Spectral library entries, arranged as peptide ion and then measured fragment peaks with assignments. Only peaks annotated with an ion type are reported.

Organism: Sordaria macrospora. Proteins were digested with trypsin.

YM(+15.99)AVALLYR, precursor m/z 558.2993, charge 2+
86.097 23 immonium L/I
136.076 39 immonium Y
171.113 2 AV internal
175.119 8 y1
185.128 1 AL internal
191.085 4 M(+15.99)A-CO internal
219.080 3 M(+15.99)A internal
242.149 2 AVA internal
247.107 14 b2-CH4SO
311.105 25 b2
318.145 8 b3-CH4SO
321.156 5 y2-NH3
338.181 5 y2
355.235 2 AVAL internal
382.144 16 b3
434.237 3 y3-NH3
451.266 7 y3
453.216 2 a4
481.210 2 b4
564.350 9 y4
635.388 42 y5
734.456 31 y6
805.494 100 y7
952.527 2 y8
Chance of being right: 0.99